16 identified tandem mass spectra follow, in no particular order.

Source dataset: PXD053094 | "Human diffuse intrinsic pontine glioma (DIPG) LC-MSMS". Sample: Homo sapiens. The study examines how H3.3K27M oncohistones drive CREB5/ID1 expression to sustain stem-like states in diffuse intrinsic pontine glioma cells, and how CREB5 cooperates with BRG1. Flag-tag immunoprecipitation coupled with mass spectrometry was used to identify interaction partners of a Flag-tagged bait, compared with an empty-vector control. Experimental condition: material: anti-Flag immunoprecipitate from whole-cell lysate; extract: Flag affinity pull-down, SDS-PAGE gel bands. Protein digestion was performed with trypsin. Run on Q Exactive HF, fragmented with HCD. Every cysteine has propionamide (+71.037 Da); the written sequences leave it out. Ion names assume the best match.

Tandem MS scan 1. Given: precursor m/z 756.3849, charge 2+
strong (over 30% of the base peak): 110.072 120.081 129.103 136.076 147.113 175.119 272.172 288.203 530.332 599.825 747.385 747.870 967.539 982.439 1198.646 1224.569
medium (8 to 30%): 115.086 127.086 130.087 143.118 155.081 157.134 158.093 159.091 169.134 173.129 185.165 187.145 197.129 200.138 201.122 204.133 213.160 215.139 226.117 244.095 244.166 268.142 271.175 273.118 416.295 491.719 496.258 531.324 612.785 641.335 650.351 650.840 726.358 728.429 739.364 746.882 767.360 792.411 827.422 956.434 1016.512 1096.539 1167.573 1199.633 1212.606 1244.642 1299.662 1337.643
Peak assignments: 175.119 y1 | 288.203 y2 | 530.332 y4 | 1016.512 y8 | 1244.642 y10 | 268.142 b2 | 496.258 b4 | 982.439 b8 | 491.719 b8^2+ | 1224.569 b10 | 612.785 b10^2+ | 1337.643 b11 | 158.093 y1-NH3 | 271.175 y2-NH3 | 747.385 p-H2O^2+ | 747.870 p-NH3^2+ | 110.072 immonium H | 120.081 immonium F
Rank 1: (pyro)-QRVESHFDLELR
Match confidence: confident, 99%

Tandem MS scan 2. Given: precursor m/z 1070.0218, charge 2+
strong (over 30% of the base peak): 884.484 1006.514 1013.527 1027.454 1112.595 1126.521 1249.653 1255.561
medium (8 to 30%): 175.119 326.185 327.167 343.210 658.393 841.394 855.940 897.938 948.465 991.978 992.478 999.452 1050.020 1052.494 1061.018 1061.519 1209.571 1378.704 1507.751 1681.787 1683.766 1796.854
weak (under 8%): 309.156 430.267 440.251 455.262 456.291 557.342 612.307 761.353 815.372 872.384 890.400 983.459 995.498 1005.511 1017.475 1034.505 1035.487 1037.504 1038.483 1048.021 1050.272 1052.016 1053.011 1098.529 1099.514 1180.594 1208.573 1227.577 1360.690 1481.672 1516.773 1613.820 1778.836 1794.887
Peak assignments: 175.119 y1 | 343.210 y3 | 456.291 y4 | 557.342 y5 | 658.393 y6 | 884.484 y8 | 1013.527 y9 | 1112.595 y10 | 1249.653 y11 | 1378.704 y12 | 1507.751 y13 | 1681.787 y14 | 841.394 y14^2+ | 1794.887 y15 | 897.938 y15^2+ | 948.465 y16^2+ | 991.978 y17^2+ | 761.353 b7 | 890.400 b8 | 1027.454 b9 | 1126.521 b10 | 1255.561 b11 | 1481.672 b13 | 1683.766 b15 | 1796.854 b16 | 326.185 y3-NH3 | 1360.690 y12-H2O | 983.459 y17-NH3^2+ | 327.167 b4-H2O | 440.251 b5-H2O | 872.384 b8-H2O | 1778.836 b16-H2O | 999.452 a9 | 1098.529 a10 | 1227.577 a11 | 1061.018 p-H2O^2+ | 1061.519 p-NH3^2+ | 992.478 y17^2+ iso1
Rank 1: GVSTLCEEHVEPETTLPAR
Match confidence: confident, 99%

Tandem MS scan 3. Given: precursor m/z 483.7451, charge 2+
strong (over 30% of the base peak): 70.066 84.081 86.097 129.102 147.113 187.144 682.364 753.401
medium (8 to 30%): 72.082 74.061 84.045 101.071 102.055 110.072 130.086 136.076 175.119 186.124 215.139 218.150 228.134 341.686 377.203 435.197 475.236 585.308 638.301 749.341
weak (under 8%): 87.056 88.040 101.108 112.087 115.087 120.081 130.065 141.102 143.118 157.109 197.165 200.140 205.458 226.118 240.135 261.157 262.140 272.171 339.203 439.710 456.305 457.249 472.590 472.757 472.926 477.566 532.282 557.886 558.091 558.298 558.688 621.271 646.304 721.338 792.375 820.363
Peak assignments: 147.113 y1 | 218.150 y2 | 532.282 y4 | 435.197 b3 | 621.271 b4 | 749.341 b5 | 820.363 b6 | 129.102 y1-H2O | 130.086 y1-NH3 | 200.140 y2-H2O | 792.375 y6-H2O | 721.338 a5 | 475.236 p-NH3^2+ | 84.045 immonium Q-NH3 | 84.081 immonium K-NH3 | 88.040 immonium D | 101.071 immonium Q | 101.108 immonium K | 112.087 immonium R-NH3 | 136.076 immonium Y
Rank 1: RYDWQAK
Match confidence: probable, 90%

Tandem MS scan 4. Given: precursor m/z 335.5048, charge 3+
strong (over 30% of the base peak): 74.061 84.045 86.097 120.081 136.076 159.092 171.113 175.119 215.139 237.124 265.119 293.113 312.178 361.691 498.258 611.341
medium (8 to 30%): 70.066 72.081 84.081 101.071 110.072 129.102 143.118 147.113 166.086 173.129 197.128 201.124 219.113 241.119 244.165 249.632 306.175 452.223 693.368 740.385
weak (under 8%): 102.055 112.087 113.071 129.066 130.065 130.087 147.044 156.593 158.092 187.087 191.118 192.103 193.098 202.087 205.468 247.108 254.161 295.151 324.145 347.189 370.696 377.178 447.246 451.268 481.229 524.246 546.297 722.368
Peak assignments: 175.119 y1 | 312.178 y2 | 156.593 y2^2+ | 498.258 y3 | 249.632 y3^2+ | 611.341 y4 | 306.175 y4^2+ | 740.385 y5 | 370.696 y5^2+ | 452.223 y6^2+ | 265.119 b2 | 158.092 y1-NH3 | 295.151 y2-NH3 | 481.229 y3-NH3 | 241.119 y3-NH3^2+ | 722.368 y5-H2O | 361.691 y5-H2O^2+ | 247.108 b2-H2O | 74.061 a1 | 237.124 a2 | 293.113 int YE | 324.145 int WH | 84.045 immonium E-H2O | 86.097 immonium L/I | 102.055 immonium E | 110.072 immonium H | 112.087 immonium R-NH3 | 136.076 immonium Y | 159.092 immonium W
Rank 1: TYEIWHR
Match confidence: confident, 99%

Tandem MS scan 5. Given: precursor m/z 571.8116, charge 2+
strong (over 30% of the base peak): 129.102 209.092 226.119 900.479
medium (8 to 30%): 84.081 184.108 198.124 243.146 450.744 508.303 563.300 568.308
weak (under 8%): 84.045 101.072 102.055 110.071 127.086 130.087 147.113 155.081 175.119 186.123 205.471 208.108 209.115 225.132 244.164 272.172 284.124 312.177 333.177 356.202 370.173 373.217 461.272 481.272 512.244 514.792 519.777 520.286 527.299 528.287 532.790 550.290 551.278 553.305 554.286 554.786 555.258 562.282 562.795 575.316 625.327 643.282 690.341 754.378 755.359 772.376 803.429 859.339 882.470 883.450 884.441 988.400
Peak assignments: 147.113 y1 | 333.177 y3 | 461.272 y4 | 575.316 y5 | 690.341 y6 | 803.429 y7 | 900.479 y8 | 450.744 y8^2+ | 514.792 y9^2+ | 243.146 b2 | 568.308 b5 | 129.102 y1-H2O | 130.087 y1-NH3 | 882.470 y8-H2O | 883.450 y8-NH3 | 225.132 b2-H2O | 226.119 b2-NH3 | 551.278 b5-NH3 | 563.300 p-NH3^2+ | 186.123 int KG | 625.327 int PLDNKG | 84.045 immonium E-H2O | 84.081 immonium K-NH3 | 102.055 immonium E
Rank 1: NKPLDNKGEK
Match confidence: confident, 99%

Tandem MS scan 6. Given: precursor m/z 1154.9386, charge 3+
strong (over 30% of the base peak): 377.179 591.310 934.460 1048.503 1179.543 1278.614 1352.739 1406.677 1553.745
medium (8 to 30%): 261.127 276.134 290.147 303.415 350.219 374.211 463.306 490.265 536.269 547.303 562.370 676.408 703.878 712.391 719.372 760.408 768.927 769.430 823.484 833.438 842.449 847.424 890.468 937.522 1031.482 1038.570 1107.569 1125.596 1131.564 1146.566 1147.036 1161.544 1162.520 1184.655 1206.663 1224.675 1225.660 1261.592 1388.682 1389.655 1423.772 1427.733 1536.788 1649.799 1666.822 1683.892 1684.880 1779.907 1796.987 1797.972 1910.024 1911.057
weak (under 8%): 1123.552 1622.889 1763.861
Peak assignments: 290.147 y2 | 377.179 y3 | 490.265 y4 | 591.310 y5 | 719.372 y6 | 847.424 y7 | 934.460 y8 | 1048.503 y9 | 1179.543 y10 | 1278.614 y11 | 1406.677 y12 | 1553.745 y13 | 1666.822 y14 | 1779.907 y15 | 890.468 y15^2+ | 350.219 b3 | 463.306 b4 | 562.370 b5 | 676.408 b6 | 823.484 b7 | 937.522 b8 | 1038.570 b9 | 1125.596 b10 | 1224.675 b11 | 1352.739 b12 | 1423.772 b13 | 712.391 b13^2+ | 768.927 b14^2+ | 1683.892 b15 | 842.449 b15^2+ | 1796.987 b16 | 1031.482 y9-NH3 | 1161.544 y10-H2O | 1162.520 y10-NH3 | 1261.592 y11-NH3 | 1388.682 y12-H2O | 1389.655 y12-NH3 | 1649.799 y14-NH3 | 1206.663 b11-H2O | 703.878 b13-NH3^2+ | 760.408 b14-NH3^2+ | 833.438 b15-H2O^2+ | 1427.733 b25-H2O^2+ | 261.127 int LM(ox) | 276.134 int FQ | 374.211 int LM(ox)L | 769.430 b14^2+ iso1
Rank 1: VLHIVNFNTSVQALM(ox)LLFQVMNSQQTISDR
Match confidence: confident, 99%

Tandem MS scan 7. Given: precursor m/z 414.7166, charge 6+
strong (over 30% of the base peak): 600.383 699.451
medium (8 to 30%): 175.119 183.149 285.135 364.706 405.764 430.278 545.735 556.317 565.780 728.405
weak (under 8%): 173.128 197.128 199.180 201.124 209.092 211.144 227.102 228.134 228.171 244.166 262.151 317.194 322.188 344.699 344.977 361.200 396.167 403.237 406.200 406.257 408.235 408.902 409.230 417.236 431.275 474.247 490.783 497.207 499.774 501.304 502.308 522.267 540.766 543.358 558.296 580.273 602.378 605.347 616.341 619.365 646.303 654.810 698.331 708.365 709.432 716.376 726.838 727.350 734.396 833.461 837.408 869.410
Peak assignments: 175.119 y1 | 322.188 y2 | 580.273 y4 | 708.365 y5 | 837.408 y6 | 540.766 y8^2+ | 654.810 y11^2+ | 698.331 y12^2+ | 726.838 y13^2+ | 833.461 b7 | 417.236 b7^2+ | 474.247 y7-H2O^2+ | 646.303 y11-NH3^2+ | 408.235 b7-H2O^2+ | 201.124 a2
Rank 1: VETLRPHVVGSGGNDKEKEEFR
Match confidence: probable, 90%

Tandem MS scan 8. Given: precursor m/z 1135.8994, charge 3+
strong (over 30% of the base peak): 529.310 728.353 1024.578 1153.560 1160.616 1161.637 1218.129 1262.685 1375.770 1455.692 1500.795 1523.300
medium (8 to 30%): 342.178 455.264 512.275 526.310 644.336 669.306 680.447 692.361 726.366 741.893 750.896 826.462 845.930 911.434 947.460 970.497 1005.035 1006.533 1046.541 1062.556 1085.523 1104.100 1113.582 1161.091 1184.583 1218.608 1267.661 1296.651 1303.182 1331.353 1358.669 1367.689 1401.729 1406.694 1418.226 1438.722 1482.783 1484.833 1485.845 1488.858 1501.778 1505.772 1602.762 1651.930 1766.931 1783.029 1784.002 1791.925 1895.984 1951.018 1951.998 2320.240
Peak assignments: 526.310 y4 | 970.497 y8 | 1085.523 y9 | 1184.583 y10 | 1455.692 y12 | 728.353 y12^2+ | 1602.762 y13 | 911.434 b8 | 1153.560 b10 | 1406.694 b13 | 1505.772 b14 | 845.930 b16^2+ | 1951.018 b18 | 1161.091 b21^2+ | 1218.608 b22^2+
Rank 1: TGMLEELHLEPGVVQGLFPCVDELSDIHTR
Match confidence: probable, 90%

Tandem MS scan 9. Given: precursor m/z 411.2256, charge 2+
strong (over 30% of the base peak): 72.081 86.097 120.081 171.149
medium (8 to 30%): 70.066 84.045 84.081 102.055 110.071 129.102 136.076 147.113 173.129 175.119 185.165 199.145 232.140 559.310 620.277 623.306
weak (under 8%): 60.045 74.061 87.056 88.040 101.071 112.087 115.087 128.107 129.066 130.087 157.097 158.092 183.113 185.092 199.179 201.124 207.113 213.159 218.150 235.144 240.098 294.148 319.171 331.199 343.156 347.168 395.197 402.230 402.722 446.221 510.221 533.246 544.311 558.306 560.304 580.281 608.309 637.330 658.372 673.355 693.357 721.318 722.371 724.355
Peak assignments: 147.113 y1 | 294.148 y2 | 395.197 y3 | 510.221 y4 | 623.306 y5 | 722.371 y6 | 199.145 b2 | 129.102 y1-H2O | 130.087 y1-NH3 | 331.199 y3-CH4SO | 446.221 y4-CH4SO | 559.310 y5-CH4SO | 658.372 y6-CH4SO | 171.149 a2 | 72.081 immonium V | 74.061 immonium T | 84.081 immonium K-NH3 | 86.097 immonium L/I | 88.040 immonium D
Rank 1: VVLDTM(ox)K
Match confidence: confident, 99%

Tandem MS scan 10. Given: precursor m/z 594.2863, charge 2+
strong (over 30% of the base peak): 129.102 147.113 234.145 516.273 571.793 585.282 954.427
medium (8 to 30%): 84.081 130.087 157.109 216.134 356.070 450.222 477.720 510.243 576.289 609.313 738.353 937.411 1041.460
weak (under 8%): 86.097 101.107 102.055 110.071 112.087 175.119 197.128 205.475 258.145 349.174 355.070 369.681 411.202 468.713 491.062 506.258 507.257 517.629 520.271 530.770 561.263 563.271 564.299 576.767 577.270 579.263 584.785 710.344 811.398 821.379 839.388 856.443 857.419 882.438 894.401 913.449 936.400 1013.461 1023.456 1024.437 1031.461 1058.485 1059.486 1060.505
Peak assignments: 147.113 y1 | 234.145 y2 | 349.174 y3 | 450.222 y4 | 579.263 y5 | 894.401 y8 | 1031.461 y9 | 510.243 b4 | 609.313 b5 | 738.353 b6 | 369.681 b6^2+ | 954.427 b8 | 477.720 b8^2+ | 1041.460 b9 | 129.102 y1-H2O | 130.087 y1-NH3 | 216.134 y2-H2O | 1013.461 y9-H2O | 411.202 b7-H2O^2+ | 937.411 b8-NH3 | 468.713 b8-H2O^2+ | 1023.456 b9-H2O | 1024.437 b9-NH3 | 585.282 p-H2O^2+ | 84.081 immonium K-NH3 | 101.107 immonium K | 102.055 immonium E | 110.071 immonium H | 112.087 immonium R-NH3
Rank 1: RHSEVETDSK
Match confidence: confident, 99%

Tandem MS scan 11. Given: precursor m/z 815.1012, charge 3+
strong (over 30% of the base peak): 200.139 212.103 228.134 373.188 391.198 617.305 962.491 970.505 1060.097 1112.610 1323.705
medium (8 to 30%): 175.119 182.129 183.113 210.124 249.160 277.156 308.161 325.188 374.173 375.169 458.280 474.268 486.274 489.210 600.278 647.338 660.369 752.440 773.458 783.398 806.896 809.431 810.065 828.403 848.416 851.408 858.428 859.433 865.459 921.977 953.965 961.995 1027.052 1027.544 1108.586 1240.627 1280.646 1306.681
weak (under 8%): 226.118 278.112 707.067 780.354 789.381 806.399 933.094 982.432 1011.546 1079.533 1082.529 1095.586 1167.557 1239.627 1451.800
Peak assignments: 474.268 y4 | 660.369 y6 | 773.458 y7 | 1112.610 y10 | 1323.705 y12 | 1451.800 y13 | 921.977 y16^2+ | 970.505 y17^2+ | 1027.052 y18^2+ | 1108.586 y19^2+ | 228.134 b2 | 391.198 b3 | 1095.586 y10-NH3 | 1306.681 y12-NH3 | 961.995 y17-NH3^2+ | 210.124 b2-H2O | 373.188 b3-H2O | 374.173 b3-NH3 | 486.274 b4-H2O | 200.139 a2 | 212.103 int PN | 249.160 int YI-CO | 277.156 int YI | 278.112 int NY | 325.188 int IPN | 375.169 int PNY | 489.210 int PNYN | 617.305 int PNYNK | 962.491 y17-NH3^2+ iso1 | 1027.544 y18^2+ iso1
Rank 1: QVYIPNYNKPNPNQISVNNVK
Match confidence: confident, 99%

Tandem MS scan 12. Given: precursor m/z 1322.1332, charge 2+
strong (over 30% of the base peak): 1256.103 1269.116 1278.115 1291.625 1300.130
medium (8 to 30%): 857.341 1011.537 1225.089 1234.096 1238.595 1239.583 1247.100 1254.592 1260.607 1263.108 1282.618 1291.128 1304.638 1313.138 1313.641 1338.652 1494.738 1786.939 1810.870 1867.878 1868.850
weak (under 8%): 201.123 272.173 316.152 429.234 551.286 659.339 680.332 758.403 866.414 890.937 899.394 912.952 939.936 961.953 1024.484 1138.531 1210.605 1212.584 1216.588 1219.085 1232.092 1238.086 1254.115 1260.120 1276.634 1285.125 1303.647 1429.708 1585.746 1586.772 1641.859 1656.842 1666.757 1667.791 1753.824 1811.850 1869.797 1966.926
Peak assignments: 551.286 y4 | 680.332 y5 | 866.414 y6 | 1024.484 y8 | 1138.531 y9 | 1239.583 y10 | 1338.652 y11 | 1494.738 y13 | 1666.757 y15 | 1753.824 y16 | 1810.870 y17 | 1867.878 y18 | 1966.926 y19 | 201.123 b2 | 316.152 b3 | 429.234 b4 | 659.339 b6-H2O | 758.403 b7-H2O | 1313.138 p-H2O^2+ | 1313.641 p-NH3^2+
Rank 1: SLDIFTVGGSGDGVVTNSAWETFQR
Match confidence: confident, 99%

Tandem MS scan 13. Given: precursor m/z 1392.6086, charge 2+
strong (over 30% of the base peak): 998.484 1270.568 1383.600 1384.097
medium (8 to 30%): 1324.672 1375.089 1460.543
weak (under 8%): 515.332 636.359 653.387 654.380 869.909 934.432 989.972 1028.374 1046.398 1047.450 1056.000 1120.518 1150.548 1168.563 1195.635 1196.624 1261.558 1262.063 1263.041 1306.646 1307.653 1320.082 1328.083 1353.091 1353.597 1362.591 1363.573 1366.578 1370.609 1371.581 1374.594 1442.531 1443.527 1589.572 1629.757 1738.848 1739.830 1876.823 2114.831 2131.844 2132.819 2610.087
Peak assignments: 653.387 y5 | 1195.635 y10 | 1324.672 y11 | 1738.848 y15 | 869.909 y15^2+ | 934.432 y16^2+ | 998.484 y17^2+ | 1056.000 y18^2+ | 1120.518 y19^2+ | 1270.568 y22^2+ | 1328.083 y23^2+ | 1046.398 b9 | 1460.543 b13 | 1589.572 b14 | 2131.844 b19 | 2610.087 b23 | 636.359 y5-NH3 | 1306.646 y11-H2O | 1307.653 y11-NH3 | 989.972 y17-NH3^2+ | 1261.558 y22-H2O^2+ | 1262.063 y22-NH3^2+ | 1028.374 b9-H2O | 1442.531 b13-H2O | 1443.527 b13-NH3 | 2114.831 b19-NH3 | 1383.600 p-H2O^2+ | 1384.097 p-NH3^2+
Rank 1: EDGNEEDKENQGDETQGQQPPQRR
Match confidence: probable, 90%

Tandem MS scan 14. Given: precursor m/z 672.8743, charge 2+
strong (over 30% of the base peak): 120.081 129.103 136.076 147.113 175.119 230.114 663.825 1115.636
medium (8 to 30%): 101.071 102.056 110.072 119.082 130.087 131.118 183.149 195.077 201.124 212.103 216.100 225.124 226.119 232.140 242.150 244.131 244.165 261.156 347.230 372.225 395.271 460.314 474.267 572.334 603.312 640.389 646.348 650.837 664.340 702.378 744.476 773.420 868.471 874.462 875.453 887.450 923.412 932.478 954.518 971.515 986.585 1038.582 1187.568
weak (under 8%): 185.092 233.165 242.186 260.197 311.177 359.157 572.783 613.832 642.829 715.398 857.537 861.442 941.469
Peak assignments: 147.113 y1 | 261.156 y2 | 744.476 y6 | 857.537 y7 | 986.585 y8 | 1115.636 y9 | 230.114 b2 | 359.157 b3 | 971.515 b8 | 129.103 y1-H2O | 130.087 y1-NH3 | 244.131 y2-NH3 | 613.832 y10-NH3^2+ | 212.103 b2-H2O | 101.071 immonium Q | 102.056 immonium E
Rank 1: TQEELKELLNK
Match confidence: confident, 99%

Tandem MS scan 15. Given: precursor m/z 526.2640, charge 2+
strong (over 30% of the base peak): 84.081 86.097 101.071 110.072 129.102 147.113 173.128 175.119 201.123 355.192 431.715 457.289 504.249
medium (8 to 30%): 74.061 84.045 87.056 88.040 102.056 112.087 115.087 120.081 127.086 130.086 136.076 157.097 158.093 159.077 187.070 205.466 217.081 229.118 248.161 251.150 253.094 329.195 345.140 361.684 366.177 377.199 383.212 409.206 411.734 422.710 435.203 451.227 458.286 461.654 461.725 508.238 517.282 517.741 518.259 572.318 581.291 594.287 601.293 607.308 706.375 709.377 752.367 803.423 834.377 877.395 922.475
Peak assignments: 175.119 y1 | 451.227 y3 | 361.684 y5^2+ | 201.123 b2 | 601.293 b5 | 877.395 b7 | 158.093 y1-NH3 | 834.377 y6-NH3 | 366.177 b6-NH3^2+ | 74.061 a1 | 173.128 a2 | 517.741 p-NH3^2+ | 84.045 immonium E-H2O | 88.040 immonium D | 102.056 immonium E | 112.087 immonium R-NH3 | 120.081 immonium F
Rank 1: TVERDFER
Match confidence: probable, 90%

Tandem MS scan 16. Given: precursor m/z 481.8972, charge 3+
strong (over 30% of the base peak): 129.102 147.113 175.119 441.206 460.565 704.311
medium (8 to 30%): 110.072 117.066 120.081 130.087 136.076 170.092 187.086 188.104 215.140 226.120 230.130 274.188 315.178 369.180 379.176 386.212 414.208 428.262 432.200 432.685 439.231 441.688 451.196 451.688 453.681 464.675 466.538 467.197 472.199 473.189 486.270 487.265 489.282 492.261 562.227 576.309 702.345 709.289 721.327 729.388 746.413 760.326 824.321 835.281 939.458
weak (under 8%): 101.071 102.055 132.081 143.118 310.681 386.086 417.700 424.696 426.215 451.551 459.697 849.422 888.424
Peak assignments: 175.119 y1 | 379.176 y3 | 492.261 y4 | 310.681 y5^2+ | 562.227 b4 | 824.321 b6 | 315.178 y3-CH4SO | 428.262 y4-CH4SO | 760.326 b6-CH4SO | 888.424 b7-CH4SO | 460.565 p-CH4SO^3+ | 102.055 immonium E | 120.081 immonium F
Rank 1: M(ox)REEFDKIGM(ox)R
Match confidence: confident, 99%